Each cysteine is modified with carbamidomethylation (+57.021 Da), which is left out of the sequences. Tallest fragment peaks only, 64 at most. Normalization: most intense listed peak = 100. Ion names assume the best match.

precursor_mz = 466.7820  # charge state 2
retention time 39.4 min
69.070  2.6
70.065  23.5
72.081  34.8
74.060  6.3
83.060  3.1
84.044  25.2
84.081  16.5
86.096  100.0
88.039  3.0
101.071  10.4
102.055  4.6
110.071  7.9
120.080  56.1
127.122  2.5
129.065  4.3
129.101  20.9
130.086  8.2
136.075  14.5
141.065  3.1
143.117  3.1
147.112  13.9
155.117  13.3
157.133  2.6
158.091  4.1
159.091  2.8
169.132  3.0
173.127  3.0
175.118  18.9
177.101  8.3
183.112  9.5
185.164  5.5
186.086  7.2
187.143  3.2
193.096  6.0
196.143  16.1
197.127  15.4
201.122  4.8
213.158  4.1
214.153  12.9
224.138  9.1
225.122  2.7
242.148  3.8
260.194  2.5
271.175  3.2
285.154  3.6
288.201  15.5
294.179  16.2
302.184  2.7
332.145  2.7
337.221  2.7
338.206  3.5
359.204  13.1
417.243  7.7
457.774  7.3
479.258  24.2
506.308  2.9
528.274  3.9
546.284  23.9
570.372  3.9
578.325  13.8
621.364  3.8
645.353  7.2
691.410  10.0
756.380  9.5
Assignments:
mz,ion
72.081,imm V
84.044,imm Q-NH3
84.081,imm K-NH3
86.096,imm L/I
101.071,a1
120.080,imm F
129.101,y1-H2O
130.086,y1-NH3
147.112,y1
158.091,int(GQ-CO)
185.164,int(LV-CO)
186.086,int(GQ)
213.158,int(LV)
214.153,a2
224.138,b2-H2O
225.122,b2-NH3
242.148,b2
285.154,int(VGQ)
294.179,y2
337.221,b3-H2O
338.206,b3-NH3
457.774,p-H2O²⁺
479.258,y4
578.325,y5
621.364,b6-H2O
691.410,y6
Peptide matches:
  QLLVGQFK 99%
Modifications: none
Molecular formula: C44H73N11O11
Share of listed intensity explained: 60%
Protein match: P-type sodium-transporting ATPase4 (PTTT1_LOCUS21446, A0A8J9T548)
Position in protein: 139-146
Taxon: Phaeodactylum tricornutum
Neutral mass: 931.549 Da

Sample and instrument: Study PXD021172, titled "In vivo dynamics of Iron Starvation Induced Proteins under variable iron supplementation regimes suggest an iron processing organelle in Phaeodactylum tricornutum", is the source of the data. The sample was prepared from Phaeodactylum tricornutum. Sample details: material: cells. The peptides result from digestion with trypsin. Source instrument: Q Exactive Plus.